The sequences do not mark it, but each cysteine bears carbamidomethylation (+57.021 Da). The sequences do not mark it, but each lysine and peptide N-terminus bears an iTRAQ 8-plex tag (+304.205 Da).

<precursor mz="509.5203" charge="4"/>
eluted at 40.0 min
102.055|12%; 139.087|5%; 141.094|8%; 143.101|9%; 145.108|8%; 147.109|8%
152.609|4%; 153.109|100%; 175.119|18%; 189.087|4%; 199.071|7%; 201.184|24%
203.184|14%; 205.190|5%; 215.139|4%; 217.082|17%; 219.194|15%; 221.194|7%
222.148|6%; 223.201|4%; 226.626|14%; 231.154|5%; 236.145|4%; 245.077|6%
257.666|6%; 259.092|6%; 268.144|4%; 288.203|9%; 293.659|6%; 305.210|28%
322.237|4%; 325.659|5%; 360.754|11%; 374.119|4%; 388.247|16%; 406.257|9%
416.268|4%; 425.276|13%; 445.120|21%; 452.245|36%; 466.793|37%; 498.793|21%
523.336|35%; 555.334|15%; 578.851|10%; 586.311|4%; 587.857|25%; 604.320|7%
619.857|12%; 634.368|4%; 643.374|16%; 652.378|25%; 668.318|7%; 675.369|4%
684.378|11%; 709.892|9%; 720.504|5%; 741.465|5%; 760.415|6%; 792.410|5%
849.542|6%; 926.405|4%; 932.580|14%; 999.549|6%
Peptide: M[Oxidation]TDEEIM[Oxidation]EKLR
Confidence in the match: almost certain, 99%
Bonds covered: 9 of 10
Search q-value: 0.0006
Protein match: Serine/threonine-protein kinase PAK 2 (Pak2, Q64303)
Protein positions: 227-237
Fragment annotation: 102.055 is imm(E); 175.119 is y1; 288.203 is y2; 305.210 is cleaved tag; 360.754 is y3^2+; 374.119 is int(DEE); 416.268 is y4-H2O^2+; 425.276 is y4^2+; 452.245 is b1; 466.793 is y5-CH4SO^2+; 498.793 is y5^2+; 523.336 is y6-CH4SO^2+; 555.334 is y6^2+; 587.857 is y7-CH4SO^2+; 604.320 is b3-CH4SO; 619.857 is y7^2+; 652.378 is y8-CH4SO^2+; 668.318 is b3; 675.369 is y8-H2O^2+; 684.378 is y8^2+; 720.504 is y3; 760.415 is y10-CH4SO^2+; 792.410 is y10^2+; 849.542 is y4; 926.405 is b5; 932.580 is y5-CH4SO

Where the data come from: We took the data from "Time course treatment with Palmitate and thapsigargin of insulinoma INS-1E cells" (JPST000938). The origin of the sample is Rattus rattus. Sample conditions: material: INS-1E insulinoma cells; strain: INS-1E. The peptides come from proteins digested with trypsin. Instrument = LTQ Orbitrap Velos; fragmentation = HCD.